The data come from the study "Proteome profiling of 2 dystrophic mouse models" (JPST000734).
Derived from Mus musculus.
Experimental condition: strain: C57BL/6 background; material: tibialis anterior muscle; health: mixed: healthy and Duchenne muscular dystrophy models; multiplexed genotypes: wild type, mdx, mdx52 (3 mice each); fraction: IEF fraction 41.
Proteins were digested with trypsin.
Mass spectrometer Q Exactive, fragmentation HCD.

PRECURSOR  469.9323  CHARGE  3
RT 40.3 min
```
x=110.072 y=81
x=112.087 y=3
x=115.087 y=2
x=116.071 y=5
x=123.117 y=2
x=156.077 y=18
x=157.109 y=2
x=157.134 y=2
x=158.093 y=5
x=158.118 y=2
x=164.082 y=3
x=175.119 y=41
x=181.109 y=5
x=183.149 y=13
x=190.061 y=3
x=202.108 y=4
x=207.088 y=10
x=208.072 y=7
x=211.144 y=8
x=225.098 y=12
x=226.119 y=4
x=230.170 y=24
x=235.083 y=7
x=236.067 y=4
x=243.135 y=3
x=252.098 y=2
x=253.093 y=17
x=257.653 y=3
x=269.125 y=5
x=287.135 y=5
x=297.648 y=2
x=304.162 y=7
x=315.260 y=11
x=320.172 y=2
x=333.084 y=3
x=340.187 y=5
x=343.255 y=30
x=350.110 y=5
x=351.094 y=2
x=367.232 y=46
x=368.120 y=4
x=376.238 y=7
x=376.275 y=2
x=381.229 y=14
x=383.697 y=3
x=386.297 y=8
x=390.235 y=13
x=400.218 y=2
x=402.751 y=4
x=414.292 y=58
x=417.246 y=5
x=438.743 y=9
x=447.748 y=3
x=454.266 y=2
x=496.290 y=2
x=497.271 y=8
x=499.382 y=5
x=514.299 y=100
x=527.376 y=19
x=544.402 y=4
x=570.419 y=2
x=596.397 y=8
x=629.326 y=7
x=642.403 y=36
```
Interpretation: [TMT6plex]-LAIN[Deamidated]HDPLER
Chance of being right: 99%
Modified residues: a TMT 6/10/11-plex tag on the N-terminus and deamidation on N4
Theoretical neutral mass: 1406.7721 Da
Backbone bonds with an ion: 9 of 9
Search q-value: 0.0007
Source protein: Myopalladin (Mypn, Q5DTJ9)
Location: 79-88
Organism: Mus musculus
Measured neutral mass: 1406.775 Da
Order not fixed by the main ion series: none
Annotation: y1 (175.12) | y2 (304.16) | y3 (417.25) | y4 (514.30) | y4(2+) (257.65) | y5 (629.33) | y6(2+) (383.70) | b1 (343.26) | b2 (414.29) | b3 (527.38) | b4 (642.40) | b5(2+) (390.24) | b6(2+) (447.75) | y1-18 (157.11) | y1-17 (158.09) | y2-17 (287.14) | y3-17 (400.22) | y4-18 (496.29) | y4-17 (497.27) | b5-18(2+) (381.23) | b6-18(2+) (438.74) | a1 (315.26) | a2 (386.30) | a3 (499.38) | PL-28 internal (183.15) | PL internal (211.14) | N[Deamidated]H-28 internal (225.10) | LE internal (243.14) | N[Deamidated]H internal (253.09) | PLE internal (340.19) | N[Deamidated]HD internal (368.12) | immonium H (110.07) | immonium R-17 (112.09) | tag ion (230.17)